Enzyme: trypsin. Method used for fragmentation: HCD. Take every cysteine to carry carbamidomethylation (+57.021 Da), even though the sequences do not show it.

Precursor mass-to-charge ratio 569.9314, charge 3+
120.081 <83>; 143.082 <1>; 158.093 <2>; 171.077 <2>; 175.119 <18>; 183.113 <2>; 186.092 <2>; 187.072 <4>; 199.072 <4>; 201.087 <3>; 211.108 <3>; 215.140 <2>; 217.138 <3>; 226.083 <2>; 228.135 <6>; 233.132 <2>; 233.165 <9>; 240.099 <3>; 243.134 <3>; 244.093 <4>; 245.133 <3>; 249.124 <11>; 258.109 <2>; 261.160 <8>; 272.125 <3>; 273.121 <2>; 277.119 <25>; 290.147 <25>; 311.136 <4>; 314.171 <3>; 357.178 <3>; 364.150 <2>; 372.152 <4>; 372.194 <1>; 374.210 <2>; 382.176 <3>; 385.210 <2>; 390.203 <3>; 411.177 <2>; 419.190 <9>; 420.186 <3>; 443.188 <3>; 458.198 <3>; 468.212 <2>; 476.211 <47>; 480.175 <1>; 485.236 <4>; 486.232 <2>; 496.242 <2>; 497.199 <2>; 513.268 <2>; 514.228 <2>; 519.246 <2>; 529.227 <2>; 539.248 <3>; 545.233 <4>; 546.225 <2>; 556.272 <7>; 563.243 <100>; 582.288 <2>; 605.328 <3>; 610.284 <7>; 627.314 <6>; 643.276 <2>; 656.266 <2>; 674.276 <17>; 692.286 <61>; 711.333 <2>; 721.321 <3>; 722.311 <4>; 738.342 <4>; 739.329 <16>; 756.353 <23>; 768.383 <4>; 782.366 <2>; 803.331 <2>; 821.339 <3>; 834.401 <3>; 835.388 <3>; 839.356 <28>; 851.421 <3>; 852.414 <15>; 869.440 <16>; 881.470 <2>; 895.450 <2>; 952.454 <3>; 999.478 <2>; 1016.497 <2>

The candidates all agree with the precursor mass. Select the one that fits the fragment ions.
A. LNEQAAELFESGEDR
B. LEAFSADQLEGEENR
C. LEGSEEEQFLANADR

Choice A, LNEQAAELFESGEDR. Matched b and y ions stand at 14 for A, 4 for B and 3 for C.

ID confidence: 99%
Explained peaks:
- y1, 175.12
- y2, 290.15
- y3, 419.19
- y4, 476.21
- y5, 563.24
- y6, 692.29
- y7, 839.36
- b2, 228.14
- b3, 357.18
- b4, 485.24
- b5, 556.27
- b6, 627.31
- b7, 756.35
- b8, 869.44
- y1-NH3, 158.09
- y2-NH3, 273.12
- y4-H2O, 458.20
- y5-H2O, 545.23
- y6-H2O, 674.28
- y7-H2O, 821.34
- y7-H2O^2+, 411.18
- b2-NH3, 211.11
- b4-NH3, 468.21
- b5-NH3, 539.25
- b6-NH3, 610.28
- b7-H2O, 738.34
- b7-NH3, 739.33
- b8-H2O, 851.42
- b8-NH3, 852.41
- b9-NH3, 999.48
- int. AA, 143.08
- int. GE, 187.07
- int. AE, 201.09
- int. EL-CO, 215.14
- int. NE-H2O, 226.08
- int. LF-CO, 233.17
- int. EQ-H2O, 240.10
- int. EL, 243.13
- int. NE, 244.09
- int. FE-CO, 249.12
- int. EQ, 258.11
- int. LF, 261.16
- int. AAE, 272.13
- int. FE, 277.12
- int. AEL, 314.17
- int. FES, 364.15
- int. NEQ, 372.15
- int. ELF-H2O, 372.19
- int. AAEL, 385.21
- int. ELF, 390.20
- int. NEQA, 443.19
- int. ELFE, 519.25
- Imm-F, 120.08